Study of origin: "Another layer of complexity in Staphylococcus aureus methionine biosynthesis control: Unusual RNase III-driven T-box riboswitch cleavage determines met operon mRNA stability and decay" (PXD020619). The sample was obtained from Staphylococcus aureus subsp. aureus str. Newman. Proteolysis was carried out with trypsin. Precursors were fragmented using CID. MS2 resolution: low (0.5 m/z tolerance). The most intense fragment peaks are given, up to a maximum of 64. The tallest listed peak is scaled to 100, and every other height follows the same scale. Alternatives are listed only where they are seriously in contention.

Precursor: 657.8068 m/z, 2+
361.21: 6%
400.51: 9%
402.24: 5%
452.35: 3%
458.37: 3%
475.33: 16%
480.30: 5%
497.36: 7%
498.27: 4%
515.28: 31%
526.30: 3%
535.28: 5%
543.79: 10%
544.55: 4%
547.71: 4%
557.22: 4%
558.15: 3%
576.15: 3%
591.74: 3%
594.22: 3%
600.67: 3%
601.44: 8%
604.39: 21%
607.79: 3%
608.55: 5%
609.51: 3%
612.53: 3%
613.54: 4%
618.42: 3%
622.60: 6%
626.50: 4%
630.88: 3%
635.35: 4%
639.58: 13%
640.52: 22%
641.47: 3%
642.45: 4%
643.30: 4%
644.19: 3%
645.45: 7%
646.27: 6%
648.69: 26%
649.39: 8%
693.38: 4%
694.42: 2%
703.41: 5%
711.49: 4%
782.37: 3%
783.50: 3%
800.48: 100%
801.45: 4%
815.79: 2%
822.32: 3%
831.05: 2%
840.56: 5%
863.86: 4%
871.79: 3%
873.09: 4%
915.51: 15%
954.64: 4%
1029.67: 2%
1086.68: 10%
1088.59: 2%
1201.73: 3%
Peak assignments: 361.21 is y2 +WR | 475.33 is y3 +N | 604.39 is y4 +E | 703.41 is y5 +V | 800.48 is y6 +P | 915.51 is y7 +D | 1086.68 is y9 +GN | 543.79 is y9^2 | 515.28 is b5 | 711.49 is b7 +PV | 840.56 is b8 +E | 497.36 is b5-H2O | 693.38 is b7-H2O | 648.69 is parent-H2O^2 | 801.45 is y6 M+1
First choice: IDGNDPVENWR, probability 99%
Formula: C56H83N17O20; Precursor mass error: -0.7 ppm; Explained intensity: 55%; Bond coverage: 7 of 10; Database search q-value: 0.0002; Protein: Aminopeptidase PepS (pepS, A0A0H3K9D2); Residues: 184-194; Species: Staphylococcus aureus